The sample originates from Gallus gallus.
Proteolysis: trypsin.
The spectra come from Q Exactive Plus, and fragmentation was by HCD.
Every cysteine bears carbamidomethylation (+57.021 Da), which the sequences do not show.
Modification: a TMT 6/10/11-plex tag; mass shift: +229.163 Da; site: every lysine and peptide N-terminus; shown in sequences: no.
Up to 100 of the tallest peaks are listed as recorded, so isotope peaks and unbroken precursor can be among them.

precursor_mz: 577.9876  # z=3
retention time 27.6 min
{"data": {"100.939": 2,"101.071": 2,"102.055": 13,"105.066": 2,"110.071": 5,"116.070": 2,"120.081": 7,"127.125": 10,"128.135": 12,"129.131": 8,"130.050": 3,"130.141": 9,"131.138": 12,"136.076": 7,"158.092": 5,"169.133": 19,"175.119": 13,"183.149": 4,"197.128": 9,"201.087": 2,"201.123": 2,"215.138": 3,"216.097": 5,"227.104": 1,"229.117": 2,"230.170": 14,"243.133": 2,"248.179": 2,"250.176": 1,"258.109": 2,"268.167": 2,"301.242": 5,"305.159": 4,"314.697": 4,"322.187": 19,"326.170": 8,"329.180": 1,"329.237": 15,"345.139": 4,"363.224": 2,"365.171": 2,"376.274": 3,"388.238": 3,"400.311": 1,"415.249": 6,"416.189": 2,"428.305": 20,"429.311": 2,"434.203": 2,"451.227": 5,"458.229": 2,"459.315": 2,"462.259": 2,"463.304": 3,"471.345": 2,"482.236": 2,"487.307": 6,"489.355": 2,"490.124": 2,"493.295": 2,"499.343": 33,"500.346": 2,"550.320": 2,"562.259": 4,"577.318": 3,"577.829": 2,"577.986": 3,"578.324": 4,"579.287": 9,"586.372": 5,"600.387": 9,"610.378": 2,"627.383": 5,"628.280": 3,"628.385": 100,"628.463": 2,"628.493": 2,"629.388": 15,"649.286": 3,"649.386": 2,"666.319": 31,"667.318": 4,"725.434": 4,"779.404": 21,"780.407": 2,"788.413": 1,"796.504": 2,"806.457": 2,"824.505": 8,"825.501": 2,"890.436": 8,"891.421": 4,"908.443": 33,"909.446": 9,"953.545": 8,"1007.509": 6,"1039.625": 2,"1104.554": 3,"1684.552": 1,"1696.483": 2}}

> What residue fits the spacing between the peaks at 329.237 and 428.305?
They sit 99.068 apart, and that matches valine (V) (residue mass 99.068).

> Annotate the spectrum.
175.119: y_1; 322.187: y_2; 451.227: y_3; 666.319: y_5; 779.404: y_6; 908.443: y_7; 1007.509: y_8; 329.237: b_1; 428.305: b_2; 499.343: b_3; 628.385: b_4; 725.434: b_5; 824.505: b_6; 953.545: b_7; 158.092: y_1-NH3; 305.159: y_2-NH3; 434.203: y_3-NH3; 562.259: y_4-NH3; 649.286: y_5-NH3; 890.436: y_7-H2O; 891.421: y_7-NH3; 610.378: b_4-H2O; 301.242: a_1; 400.311: a_2; 471.345: a_3; 600.387: a_4; 577.986: precursor(3+); 169.133: internal-PV-CO; 197.128: internal-PV; 201.087: internal-AE; 201.123: internal-LS; 215.138: internal-EL-CO; 216.097: internal-SQ; 229.117: internal-VE; 243.133: internal-EL; 258.109: internal-QE; 326.170: internal-EPV; 329.180: internal-LSQ; 345.139: internal-SQE; 101.071: Q immonium; 102.055: E immonium; 120.081: F immonium; 230.170: intact tag; 127.125: tag reporter; 128.135: tag reporter; 129.131: tag reporter; 130.141: tag reporter; 131.138: tag reporter; 429.311: b_2 iso1; 500.346: b_3 iso1; 578.324: precursor(3+) iso1; 629.388: b_4 iso1; 667.318: y_5 iso1; 780.407: y_6 iso1; 825.501: b_6 iso1; 909.446: y_7 iso1

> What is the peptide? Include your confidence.
VVAEPVELSQEFR, very high, 99%